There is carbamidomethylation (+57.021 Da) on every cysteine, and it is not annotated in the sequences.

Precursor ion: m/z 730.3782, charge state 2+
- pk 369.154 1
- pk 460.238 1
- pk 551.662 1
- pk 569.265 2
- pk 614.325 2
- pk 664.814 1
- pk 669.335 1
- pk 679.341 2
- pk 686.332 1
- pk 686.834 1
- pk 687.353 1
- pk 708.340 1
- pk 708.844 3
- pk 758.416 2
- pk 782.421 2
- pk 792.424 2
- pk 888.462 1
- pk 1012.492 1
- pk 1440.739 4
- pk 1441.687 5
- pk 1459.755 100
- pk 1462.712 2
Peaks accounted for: {"679.341": "y7", "792.424": "y8 +L", "369.154": "b3 +RN(-nh3)D", "569.265": "b5 +TV", "1012.492": "b10", "1459.755": "prec"}
Peptide call: RN(-nh3)DTVVLSSGMIGK
Estimated confidence: 35%
Could also be: n/a
Precursor neutral mass: 1458.742 Da

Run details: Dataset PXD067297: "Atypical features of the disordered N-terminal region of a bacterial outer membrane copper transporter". The sample was obtained from Caulobacter vibrioides NA1000. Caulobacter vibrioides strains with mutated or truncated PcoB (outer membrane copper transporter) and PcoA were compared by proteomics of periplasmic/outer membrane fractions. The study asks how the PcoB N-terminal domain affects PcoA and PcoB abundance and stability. The sample: strain: NA1000; medium: PYE. The sample was digested using trypsin. MS used: timsTOF Pro.